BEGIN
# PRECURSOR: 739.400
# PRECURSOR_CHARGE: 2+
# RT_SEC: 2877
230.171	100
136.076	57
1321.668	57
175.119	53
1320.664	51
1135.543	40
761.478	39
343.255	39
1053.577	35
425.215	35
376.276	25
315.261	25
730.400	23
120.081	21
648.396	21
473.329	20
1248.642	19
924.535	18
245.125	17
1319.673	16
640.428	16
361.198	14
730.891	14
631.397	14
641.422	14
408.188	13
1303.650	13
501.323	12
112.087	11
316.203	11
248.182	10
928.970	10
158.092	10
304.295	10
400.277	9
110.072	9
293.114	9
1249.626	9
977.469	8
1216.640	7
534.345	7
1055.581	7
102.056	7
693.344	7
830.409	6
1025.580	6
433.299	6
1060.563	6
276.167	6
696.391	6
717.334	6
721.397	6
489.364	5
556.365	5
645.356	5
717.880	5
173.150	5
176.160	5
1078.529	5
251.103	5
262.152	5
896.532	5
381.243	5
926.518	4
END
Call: (+229.16)-LGTFLYEYSR
Chance of being right: 99%
Mods: a TMT 6/10/11-plex tag on the N-terminus | Formula: C67[13C]4H105N14[15N]O19 | Explained intensity: 63% | Backbone bonds with an ion: 9 of 9 | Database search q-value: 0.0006 | Protein match: Albumin (Alb, P02770) | Location: 351-360 | Organism: Rattus norvegicus | Precursor neutral mass: 1476.785 Da
Peaks accounted for: 102.056 (imm(E)), 112.087 (imm(R-17)), 120.081 (imm(F)), 136.076 (imm(Y)), 158.092 (y1-17), 175.119 (y1), 230.171 (intact tag), 245.125 (y2-17), 251.103 (internal YS), 262.152 (y2), 293.114 (internal YE), 315.261 (a1), 343.255 (b1), 400.277 (b2), 408.188 (y3-17), 425.215 (y3), 473.329 (a3), 501.323 (b3), 648.396 (b4), 717.334 (y5), 730.400 (precursor-18(2+)), 730.891 (precursor-17(2+)), 761.478 (b5), 830.409 (y6), 924.535 (b6), 977.469 (y7), 1053.577 (b7), 1078.529 (y8), 1135.543 (y9), 1216.640 (b8)

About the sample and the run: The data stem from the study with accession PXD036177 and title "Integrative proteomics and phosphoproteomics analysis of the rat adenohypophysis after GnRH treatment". Taxon: Rattus norvegicus. For digestion, trypsin was used. MS2 spectra: HCD, acquired on Q Exactive HF.